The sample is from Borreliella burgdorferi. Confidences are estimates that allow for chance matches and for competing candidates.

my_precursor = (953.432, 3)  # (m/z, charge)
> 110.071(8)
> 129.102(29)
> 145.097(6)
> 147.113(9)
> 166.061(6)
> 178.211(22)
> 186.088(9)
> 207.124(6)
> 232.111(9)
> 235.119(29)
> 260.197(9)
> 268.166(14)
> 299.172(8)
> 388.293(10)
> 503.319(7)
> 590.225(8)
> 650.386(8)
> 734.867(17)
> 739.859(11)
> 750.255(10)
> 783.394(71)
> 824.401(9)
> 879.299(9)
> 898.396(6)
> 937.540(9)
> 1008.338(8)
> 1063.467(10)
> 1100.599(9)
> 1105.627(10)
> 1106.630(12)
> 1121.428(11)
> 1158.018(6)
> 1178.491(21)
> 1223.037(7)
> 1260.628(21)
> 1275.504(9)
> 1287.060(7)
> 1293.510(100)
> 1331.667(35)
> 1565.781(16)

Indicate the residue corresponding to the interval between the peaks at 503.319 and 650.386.
Gap 147.067: phenylalanine (F), residue mass 147.068.

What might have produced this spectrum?
ATLEEC[Carbamidomethyl]C[Carbamidomethyl]AKDDPHAC[Carbamidomethyl]YSTVFDKLK
Confidence: 0.99

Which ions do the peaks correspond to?
110.071 immonium H
129.102 y1-H2O
145.097 a2
147.113 y1
207.124 internal-PH-CO
235.119 internal-PH
260.197 y2
268.166 b3-H2O
388.293 y3
503.319 y4
650.386 y5
734.867 y12^2
783.394 y13^2
937.540 y8
1100.599 y9
1158.018 y19^2
1178.491 b10
1260.628 y10
1275.504 b11-H2O
1287.060 y21^2
1293.510 b11
1331.667 y11
1565.781 y13

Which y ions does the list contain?
y1, y2, y3, y4, y5, y8, y9, y10, y11, y12, y13, y19 and y21.

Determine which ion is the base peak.
Ion b11 is the peak at m/z 1293.510: the first 11 residues (ATLEECCAKDD), charge 1+.

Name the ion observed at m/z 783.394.
m/z 783.394 represents y13^2, namely the last 13 residues (PHACYSTVFDKLK), charge 2+.

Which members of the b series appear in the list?
b10 and b11.